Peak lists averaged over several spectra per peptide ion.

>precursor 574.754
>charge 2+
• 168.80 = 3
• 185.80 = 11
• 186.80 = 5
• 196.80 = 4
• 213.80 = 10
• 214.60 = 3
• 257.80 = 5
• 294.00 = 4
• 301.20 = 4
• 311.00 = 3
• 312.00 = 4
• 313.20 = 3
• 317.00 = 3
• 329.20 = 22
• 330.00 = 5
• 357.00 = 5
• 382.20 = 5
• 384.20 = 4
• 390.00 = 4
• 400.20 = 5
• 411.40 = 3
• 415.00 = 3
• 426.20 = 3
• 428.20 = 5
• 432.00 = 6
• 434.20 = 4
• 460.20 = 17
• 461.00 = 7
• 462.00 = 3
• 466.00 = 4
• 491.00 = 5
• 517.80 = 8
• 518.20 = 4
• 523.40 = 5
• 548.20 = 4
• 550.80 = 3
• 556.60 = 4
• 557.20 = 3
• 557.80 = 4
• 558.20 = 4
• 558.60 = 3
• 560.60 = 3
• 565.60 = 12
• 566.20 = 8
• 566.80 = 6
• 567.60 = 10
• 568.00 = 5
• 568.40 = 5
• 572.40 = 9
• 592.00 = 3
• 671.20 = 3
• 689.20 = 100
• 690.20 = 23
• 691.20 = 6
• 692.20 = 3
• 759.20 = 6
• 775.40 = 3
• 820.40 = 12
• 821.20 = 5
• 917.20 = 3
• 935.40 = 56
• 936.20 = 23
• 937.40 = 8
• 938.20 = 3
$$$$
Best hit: NVDMPSDSQR
Estimated confidence: 99%
Annotation: 689.20 is y6 | 820.40 is y7 | 935.40 is y8 | 329.20 is b3 | 460.20 is b4 | 557.20 is b5 | 301.20 is a3 | 565.60 is precursor-H2O²⁺ | 690.20 is y6 M+1

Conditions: Origin (species): Danio rerio. Precursor fragmentation: CID. Fragment m/z values are accurate only to about 0.5.